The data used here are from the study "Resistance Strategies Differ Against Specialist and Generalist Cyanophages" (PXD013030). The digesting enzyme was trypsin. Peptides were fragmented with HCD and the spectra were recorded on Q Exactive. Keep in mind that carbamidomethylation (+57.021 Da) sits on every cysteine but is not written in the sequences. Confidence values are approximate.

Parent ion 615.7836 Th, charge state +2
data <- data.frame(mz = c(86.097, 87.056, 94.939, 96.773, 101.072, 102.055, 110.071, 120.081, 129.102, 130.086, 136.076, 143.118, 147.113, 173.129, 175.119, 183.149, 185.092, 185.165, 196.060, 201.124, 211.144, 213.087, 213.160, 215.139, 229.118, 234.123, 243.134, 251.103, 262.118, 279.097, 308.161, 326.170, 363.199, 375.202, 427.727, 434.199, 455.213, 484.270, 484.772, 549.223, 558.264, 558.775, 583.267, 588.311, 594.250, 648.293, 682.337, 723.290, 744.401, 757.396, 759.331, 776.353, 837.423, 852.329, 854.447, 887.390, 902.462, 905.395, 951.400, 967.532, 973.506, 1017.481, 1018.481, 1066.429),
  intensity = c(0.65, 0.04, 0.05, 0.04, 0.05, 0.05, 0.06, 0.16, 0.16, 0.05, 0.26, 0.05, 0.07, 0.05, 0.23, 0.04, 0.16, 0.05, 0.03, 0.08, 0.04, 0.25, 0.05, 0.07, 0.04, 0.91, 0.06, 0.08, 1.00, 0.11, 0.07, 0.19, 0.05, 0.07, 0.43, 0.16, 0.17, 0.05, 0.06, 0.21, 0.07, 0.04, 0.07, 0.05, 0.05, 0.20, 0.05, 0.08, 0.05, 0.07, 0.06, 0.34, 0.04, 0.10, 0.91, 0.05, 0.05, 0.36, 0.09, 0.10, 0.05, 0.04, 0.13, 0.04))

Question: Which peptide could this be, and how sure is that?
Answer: DPLEQVDSGDR
Match probability: 99%

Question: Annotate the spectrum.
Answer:
* 86.097 = immonium L/I
* 101.072 = immonium Q
* 102.055 = immonium E
* 175.119 = y1
* 185.092 = a2
* 213.087 = b2
* 308.161 = b3-H2O
* 326.170 = b3
* 434.199 = y4
* 455.213 = b4
* 549.223 = y5
* 558.264 = y10²⁺
* 583.267 = b5
* 648.293 = y6
* 682.337 = b6
* 759.331 = y7-NH3
* 776.353 = y7
* 887.390 = y8-H2O
* 905.395 = y8
* 1018.481 = y9